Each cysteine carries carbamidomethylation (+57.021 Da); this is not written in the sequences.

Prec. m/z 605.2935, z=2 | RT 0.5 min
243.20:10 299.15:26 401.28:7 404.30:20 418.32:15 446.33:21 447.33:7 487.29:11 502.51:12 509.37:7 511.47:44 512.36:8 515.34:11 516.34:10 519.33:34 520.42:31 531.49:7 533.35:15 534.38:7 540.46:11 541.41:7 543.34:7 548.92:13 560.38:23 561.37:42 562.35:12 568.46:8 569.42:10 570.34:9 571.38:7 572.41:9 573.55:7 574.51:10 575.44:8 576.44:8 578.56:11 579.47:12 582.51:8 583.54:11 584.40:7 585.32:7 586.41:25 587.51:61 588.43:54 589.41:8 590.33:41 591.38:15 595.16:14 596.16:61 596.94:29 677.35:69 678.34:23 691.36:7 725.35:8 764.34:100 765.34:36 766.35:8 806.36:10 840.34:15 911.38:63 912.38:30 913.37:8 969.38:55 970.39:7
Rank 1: LGQFSSADTQR
Certainty: high, 99%
Lower-ranked matches: -
Mass error: -5.1 ppm
Assignments:
mz,ion
764.34,y7
677.35,y6
911.38,y8
596.16,prec-18^2
590.33,y5
765.34,y7 13C
519.33,y4
912.38,y8 13C
299.15,b3
678.34,y6 13C
446.33,b4
404.30,y3
533.35,b5
591.38,y5 13C
418.32,a4
548.92,y10^2
515.34,b5-18
806.36,b8
691.36,b7
447.33,b4 13C

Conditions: The study profiles the proteome of Salmonella enterica serovar Typhimurium cells infected with the giant phage SPN3US. It compares them with an uninfected culture at 20 minutes post infection. Each sample's gel lane was cut into six slices that were analysed separately. Protein cleavage by trypsin. The measurements were made on LTQ Orbitrap Velos. Low-resolution MS/MS; allow 0.5 m/z on fragment masses.